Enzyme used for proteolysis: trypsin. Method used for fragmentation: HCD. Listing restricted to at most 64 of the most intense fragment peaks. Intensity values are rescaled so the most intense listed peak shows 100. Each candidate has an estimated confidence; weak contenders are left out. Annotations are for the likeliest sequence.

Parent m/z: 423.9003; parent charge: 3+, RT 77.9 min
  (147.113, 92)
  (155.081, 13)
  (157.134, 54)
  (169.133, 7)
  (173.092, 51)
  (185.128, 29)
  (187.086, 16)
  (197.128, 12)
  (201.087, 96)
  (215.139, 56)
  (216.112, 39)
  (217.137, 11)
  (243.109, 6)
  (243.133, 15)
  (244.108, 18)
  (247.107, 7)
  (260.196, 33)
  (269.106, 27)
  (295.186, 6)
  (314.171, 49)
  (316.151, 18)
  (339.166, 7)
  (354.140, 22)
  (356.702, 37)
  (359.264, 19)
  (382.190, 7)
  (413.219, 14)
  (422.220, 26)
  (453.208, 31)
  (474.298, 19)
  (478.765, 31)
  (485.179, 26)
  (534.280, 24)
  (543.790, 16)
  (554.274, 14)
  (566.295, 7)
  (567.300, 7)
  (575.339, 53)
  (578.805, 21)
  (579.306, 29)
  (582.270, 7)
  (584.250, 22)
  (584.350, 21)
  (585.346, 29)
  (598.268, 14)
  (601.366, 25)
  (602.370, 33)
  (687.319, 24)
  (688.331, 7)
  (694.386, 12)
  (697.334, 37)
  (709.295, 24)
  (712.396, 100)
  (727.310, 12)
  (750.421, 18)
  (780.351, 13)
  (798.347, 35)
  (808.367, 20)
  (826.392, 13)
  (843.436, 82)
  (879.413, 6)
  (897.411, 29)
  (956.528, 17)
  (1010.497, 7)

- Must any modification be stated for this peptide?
  No, there is none to report.

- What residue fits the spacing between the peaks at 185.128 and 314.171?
  Observed difference: 129.043. Matching residue: glutamate (E). Residue mass: 129.043.

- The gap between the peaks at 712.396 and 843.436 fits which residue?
  The step is 131.040; methionine (M) has residue mass 131.040 and matches it.

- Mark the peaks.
  712.396	y6
201.087	int. AE
147.113	y1
843.436	y7
215.139	int. EI-CO
157.134	a2
575.339	y5
173.092	int. AE-CO
314.171	b3
356.702	y6^2
260.196	y2
453.208	int. HTDV
478.765	y8^2
579.306	y10^2 iso1
185.128	b2
269.106	int. MH
422.220	y7^2
485.179	int. MHTD
534.280	y9-H2O^2
354.140	int. HTD
578.805	y10^2
359.264	y3
316.151	int. TDV
956.528	y8
243.133	int. EI
413.219	y7-H2O^2
694.386	y6-H2O
382.190	int. IMH
1010.497	b9

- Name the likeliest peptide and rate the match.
  - IAEIMHTDVLK [99%]

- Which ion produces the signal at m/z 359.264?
  At m/z 359.264: y3, corresponding to the last 3 residues (VLK), charge 1+.

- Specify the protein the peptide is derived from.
  Magnesium transporter MgtE (B9G79_06530, A0A1Z3N725, Bdellovibrio bacteriovorus), residues 184 to 194.